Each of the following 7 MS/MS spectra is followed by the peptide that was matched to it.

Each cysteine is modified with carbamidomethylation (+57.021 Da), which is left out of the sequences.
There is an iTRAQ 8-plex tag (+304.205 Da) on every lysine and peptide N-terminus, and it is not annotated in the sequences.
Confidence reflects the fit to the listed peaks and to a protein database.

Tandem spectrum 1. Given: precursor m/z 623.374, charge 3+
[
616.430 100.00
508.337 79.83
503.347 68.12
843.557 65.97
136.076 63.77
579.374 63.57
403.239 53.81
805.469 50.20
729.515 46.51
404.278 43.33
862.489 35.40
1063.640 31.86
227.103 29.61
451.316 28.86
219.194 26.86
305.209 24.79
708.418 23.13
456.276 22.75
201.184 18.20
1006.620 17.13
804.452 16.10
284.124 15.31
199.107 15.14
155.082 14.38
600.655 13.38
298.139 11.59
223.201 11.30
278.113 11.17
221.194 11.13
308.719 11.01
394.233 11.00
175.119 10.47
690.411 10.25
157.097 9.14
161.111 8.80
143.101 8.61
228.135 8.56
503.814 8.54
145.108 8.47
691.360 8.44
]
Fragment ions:
m/z 451.316: y1
m/z 508.337: y2
m/z 579.374: y3
m/z 708.418: y4
m/z 805.469: y5
m/z 403.239: y5++
m/z 862.489: y6
m/z 404.278: b1
m/z 503.347: b2
m/z 616.430: b3
m/z 729.515: b4
m/z 843.557: b5
m/z 1006.620: b6
m/z 1063.640: b7
m/z 690.411: y4-H2O
m/z 394.233: y5-H2O++
m/z 155.082: internal GP
m/z 199.107: internal PE-CO
m/z 227.103: internal PE
m/z 228.135: internal IN
m/z 278.113: internal NY
m/z 284.124: internal GPE
m/z 298.139: internal PEA
m/z 136.076: imm(Y)
m/z 305.209: whole tag
Candidate: VVLINYGPEAGK
P(correct): 0.99
Close rivals: none close
Bond coverage: 11 of 11; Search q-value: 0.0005; Protein match: Large ribosomal subunit protein eL14 domain-containing protein (PTTT1_LOCUS45614, A0A8J9SEM6); Observed mass: 1867.100 Da; Residues whose order the peaks leave open: none

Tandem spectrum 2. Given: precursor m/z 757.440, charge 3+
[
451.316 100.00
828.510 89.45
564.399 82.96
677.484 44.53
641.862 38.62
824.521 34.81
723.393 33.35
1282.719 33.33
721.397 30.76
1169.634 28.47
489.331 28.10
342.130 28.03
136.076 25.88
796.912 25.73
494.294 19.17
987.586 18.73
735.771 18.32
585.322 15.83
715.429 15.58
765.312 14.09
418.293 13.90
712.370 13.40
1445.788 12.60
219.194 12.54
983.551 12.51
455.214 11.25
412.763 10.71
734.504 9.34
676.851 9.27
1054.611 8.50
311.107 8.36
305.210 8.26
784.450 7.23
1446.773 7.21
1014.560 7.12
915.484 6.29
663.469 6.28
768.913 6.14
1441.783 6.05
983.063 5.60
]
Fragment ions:
m/z 451.316: y1
m/z 564.399: y2
m/z 663.469: y3
m/z 734.504: y4
m/z 136.076: imm(Y)
m/z 305.210: whole tag
Candidate: NIVYSNIDEAIAVLK
P(correct): 0.90
Close rivals: none close
Bond coverage: 4 of 14; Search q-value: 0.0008; Protein match: Large ribosomal subunit protein uL1c (rpl1, A0T0C1); Observed mass: 2269.298 Da; Residues whose order the peaks leave open: N1-I11

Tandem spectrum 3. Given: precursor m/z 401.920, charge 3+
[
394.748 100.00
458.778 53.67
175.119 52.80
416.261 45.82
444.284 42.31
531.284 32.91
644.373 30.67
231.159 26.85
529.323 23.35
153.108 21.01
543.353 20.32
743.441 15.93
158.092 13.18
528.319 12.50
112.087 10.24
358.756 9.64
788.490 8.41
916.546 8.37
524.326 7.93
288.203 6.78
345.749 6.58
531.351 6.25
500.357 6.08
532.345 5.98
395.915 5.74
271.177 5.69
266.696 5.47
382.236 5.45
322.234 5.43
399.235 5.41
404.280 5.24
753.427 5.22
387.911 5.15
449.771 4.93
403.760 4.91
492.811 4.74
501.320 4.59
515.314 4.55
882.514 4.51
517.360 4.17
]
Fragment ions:
m/z 175.119: y1
m/z 288.203: y2
m/z 416.261: y3
m/z 531.284: y4
m/z 644.373: y5
m/z 743.441: y6
m/z 231.159: b1++
m/z 788.490: b4
m/z 394.748: b4++
m/z 916.546: b5
m/z 458.778: b5++
m/z 515.314: b6++
m/z 158.092: y1-NH3
m/z 271.177: y2-NH3
m/z 399.235: y3-NH3
m/z 543.353: b2-NH3
m/z 449.771: b5-H2O++
m/z 395.915: precursor-H2O+++
m/z 112.087: imm(R-NH3)
Candidate: RVLDQIR
P(correct): 0.99
Close rivals: none close
Bond coverage: 6 of 6; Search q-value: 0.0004; Protein match: Large ribosomal subunit protein uL22c (rpl22, A0T0I4); Observed mass: 1202.738 Da; Residues whose order the peaks leave open: none

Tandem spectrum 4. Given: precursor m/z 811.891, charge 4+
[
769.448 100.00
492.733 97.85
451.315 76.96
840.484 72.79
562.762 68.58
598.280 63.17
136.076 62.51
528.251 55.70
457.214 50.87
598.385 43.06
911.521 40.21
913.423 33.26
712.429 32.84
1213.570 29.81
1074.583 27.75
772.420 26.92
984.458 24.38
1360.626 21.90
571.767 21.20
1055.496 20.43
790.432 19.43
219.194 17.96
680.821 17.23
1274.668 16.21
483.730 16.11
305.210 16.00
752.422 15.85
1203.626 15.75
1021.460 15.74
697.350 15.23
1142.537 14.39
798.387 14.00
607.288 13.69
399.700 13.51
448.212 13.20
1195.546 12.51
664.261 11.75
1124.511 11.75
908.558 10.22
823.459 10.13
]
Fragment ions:
m/z 451.315: y1
m/z 598.385: y2
m/z 712.429: y3
m/z 769.448: y4
m/z 840.484: y5
m/z 911.521: y6
m/z 1074.583: y7
m/z 1203.626: y8
m/z 1274.668: y9
m/z 697.350: b4
m/z 798.387: b5
m/z 913.423: b6
m/z 984.458: b7
m/z 1055.496: b8
m/z 1142.537: b9
m/z 1213.570: b10
m/z 1360.626: b11
m/z 752.422: y4-NH3
m/z 823.459: y5-NH3
m/z 1124.511: b9-H2O
m/z 1195.546: b10-H2O
m/z 136.076: imm(Y)
m/z 305.210: whole tag
Candidate: SSM[Oxidation]ATDAASAFFSM[Oxidation]TQAEYAAGNFK
P(correct): 0.99
Close rivals: none close
Bond coverage: 17 of 24; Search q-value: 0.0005; Protein match: Vacuolar ATP synthase subunit D (PHATRDRAFT_51058, B7G360); Observed mass: 3243.535 Da; Residues whose order the peaks leave open: S1-A4, F12-Q16

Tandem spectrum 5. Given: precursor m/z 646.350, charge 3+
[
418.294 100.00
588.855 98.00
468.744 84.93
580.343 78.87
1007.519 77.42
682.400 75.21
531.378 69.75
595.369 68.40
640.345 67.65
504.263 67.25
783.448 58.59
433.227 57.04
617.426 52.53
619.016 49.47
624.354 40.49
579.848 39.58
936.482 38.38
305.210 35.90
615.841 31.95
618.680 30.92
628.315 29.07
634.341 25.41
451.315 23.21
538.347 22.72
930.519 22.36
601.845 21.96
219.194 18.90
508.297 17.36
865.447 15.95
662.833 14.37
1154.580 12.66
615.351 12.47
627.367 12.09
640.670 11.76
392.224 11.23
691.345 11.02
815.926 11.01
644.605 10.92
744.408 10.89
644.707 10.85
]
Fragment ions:
m/z 451.315: y1
m/z 538.347: y2
m/z 595.369: y3
m/z 682.400: y4
m/z 783.448: y5
m/z 392.224: y5++
m/z 930.519: y6
m/z 865.447: b6
m/z 936.482: b7
m/z 1007.519: b8
m/z 1154.580: b9
m/z 640.345: precursor-H2O+++
m/z 640.670: precursor-NH3+++
m/z 305.210: whole tag
Candidate: GNANFGAAFTSGSK
P(correct): 0.99
Close rivals: none close
Bond coverage: 8 of 13; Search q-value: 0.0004; Protein match: Uncharacterized protein (PTTT1_LOCUS39335, A0A8J9X6U3); Observed mass: 1936.028 Da; Residues whose order the peaks leave open: G1-G6

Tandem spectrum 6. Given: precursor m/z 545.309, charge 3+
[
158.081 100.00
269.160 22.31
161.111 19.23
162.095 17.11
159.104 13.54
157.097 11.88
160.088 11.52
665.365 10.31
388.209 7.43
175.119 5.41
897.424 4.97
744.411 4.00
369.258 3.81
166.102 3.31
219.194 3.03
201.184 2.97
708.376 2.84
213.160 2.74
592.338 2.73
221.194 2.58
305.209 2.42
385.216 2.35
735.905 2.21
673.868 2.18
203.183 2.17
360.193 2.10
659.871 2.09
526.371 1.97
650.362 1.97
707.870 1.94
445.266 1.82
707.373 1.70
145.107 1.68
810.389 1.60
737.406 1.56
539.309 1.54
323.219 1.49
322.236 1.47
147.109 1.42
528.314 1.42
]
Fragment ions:
m/z 175.119: y1
m/z 650.362: y6
m/z 810.389: y7
m/z 897.424: y8
m/z 369.258: b1++
m/z 528.314: b4++
m/z 592.338: b6++
m/z 673.868: b7++
m/z 665.365: b7-NH3++
m/z 539.309: precursor-H2O+++
Candidate: KSCAAGYIR
P(correct): 0.90
Close rivals: none close
Bond coverage: 7 of 8; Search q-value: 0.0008; Protein match: Multifunctional fusion protein (rbcS, Q9TK51); Observed mass: 1632.905 Da; Residues whose order the peaks leave open: A5-G6

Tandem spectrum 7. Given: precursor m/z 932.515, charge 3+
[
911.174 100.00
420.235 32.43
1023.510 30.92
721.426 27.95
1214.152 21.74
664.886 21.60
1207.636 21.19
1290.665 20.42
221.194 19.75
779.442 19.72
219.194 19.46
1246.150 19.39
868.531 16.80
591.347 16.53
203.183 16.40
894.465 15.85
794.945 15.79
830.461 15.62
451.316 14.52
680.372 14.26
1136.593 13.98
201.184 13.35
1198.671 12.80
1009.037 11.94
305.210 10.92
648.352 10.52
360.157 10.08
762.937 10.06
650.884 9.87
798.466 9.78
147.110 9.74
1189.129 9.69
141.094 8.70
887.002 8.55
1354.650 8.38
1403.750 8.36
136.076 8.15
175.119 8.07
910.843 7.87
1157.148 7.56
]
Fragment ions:
m/z 175.119: y1
m/z 680.372: y6
m/z 779.442: y7
m/z 894.465: y8
m/z 1023.510: y9
m/z 1136.593: y10
m/z 1207.636: y11
m/z 1354.650: y12
m/z 420.235: b1
m/z 648.352: b3
m/z 591.347: b5++
m/z 664.886: b6++
m/z 721.426: b7++
m/z 794.945: b8++
m/z 830.461: b9++
m/z 887.002: b10++
m/z 1009.037: b12++
m/z 1290.665: y12-CH4SO
m/z 1403.750: y13-CH4SO
m/z 911.174: precursor-CH4SO+++
m/z 305.210: whole tag
Candidate: DVEKTFLM[Oxidation]AIEDVFSITGR
P(correct): 0.99
Close rivals: none close
Bond coverage: 12 of 18; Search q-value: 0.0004; Protein match: Elongation factor Tu, chloroplastic (tufA, A0T0K6); Observed mass: 2794.523 Da; Residues whose order the peaks leave open: V2-E3, K4-T5, F14-G18

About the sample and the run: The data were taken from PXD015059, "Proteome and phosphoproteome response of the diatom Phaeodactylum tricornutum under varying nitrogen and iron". This sample is of Phaeodactylum tricornutum origin. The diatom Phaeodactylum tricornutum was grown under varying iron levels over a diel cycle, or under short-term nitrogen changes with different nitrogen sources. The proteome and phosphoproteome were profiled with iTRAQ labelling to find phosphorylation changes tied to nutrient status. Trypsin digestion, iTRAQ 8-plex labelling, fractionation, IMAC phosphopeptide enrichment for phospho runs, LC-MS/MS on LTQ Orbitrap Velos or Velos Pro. Protease used: trypsin. The experiment used LTQ Orbitrap Velos as its mass spectrometer.